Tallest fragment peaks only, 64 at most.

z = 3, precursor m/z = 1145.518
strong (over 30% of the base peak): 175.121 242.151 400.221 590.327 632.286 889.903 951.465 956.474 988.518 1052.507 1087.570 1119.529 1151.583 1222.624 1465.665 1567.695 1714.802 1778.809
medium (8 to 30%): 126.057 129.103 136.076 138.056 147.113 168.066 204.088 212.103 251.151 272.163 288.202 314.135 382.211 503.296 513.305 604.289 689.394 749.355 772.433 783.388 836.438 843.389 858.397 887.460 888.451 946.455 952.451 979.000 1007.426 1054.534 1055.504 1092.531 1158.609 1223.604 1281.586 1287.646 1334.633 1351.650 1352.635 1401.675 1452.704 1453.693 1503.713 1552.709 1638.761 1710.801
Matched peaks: imm(Y) 136.08 | y1 175.12 | int PN 212.10 | int QL 242.15 | b2 251.15 | int AVT 272.16 | y2 288.20 | y4 503.30 | y5 590.33 | a5 604.29 | b5 632.29 | y6 689.39 | y7-CH4SO 772.43 | y7 836.44 | b7 843.39 | y8-CH4SO 887.46 | y8 951.47 | b8 956.47 | y9 1052.51 | y10-CH4SO 1087.57 | b9 1119.53 | y10 1151.58 | y11-CH4SO 1158.61 | y11 1222.62 | y12-NH3 1334.63 | y12 1351.65 | y13 1452.70 | y15 1638.76
Likeliest peptide: IHYM(ox)APNIYC(cam)C(cam)GAGTAADTEAVTDM(ox)VSSQLR (confidence 0.99)
PTMs: oxidation on M4, carbamidomethylation on C10, carbamidomethylation on C11 and oxidation on M25
Calculated monoisotopic mass: 3433.5047 Da
Bond coverage: 18 of 30
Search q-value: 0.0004
Measured neutral mass: 3433.532 Da

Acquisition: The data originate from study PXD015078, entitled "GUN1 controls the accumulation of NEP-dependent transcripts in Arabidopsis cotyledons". Sample species: Arabidopsis thaliana. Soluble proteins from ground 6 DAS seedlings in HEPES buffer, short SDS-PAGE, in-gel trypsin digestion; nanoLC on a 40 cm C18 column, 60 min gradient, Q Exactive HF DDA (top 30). Experimental condition: strain: Col-0; genotype: wild type; material: seedlings (cotyledons); treatment: none (no lincomycin); time: 6 days after sowing; extract: soluble protein fraction. Digestion protease: trypsin.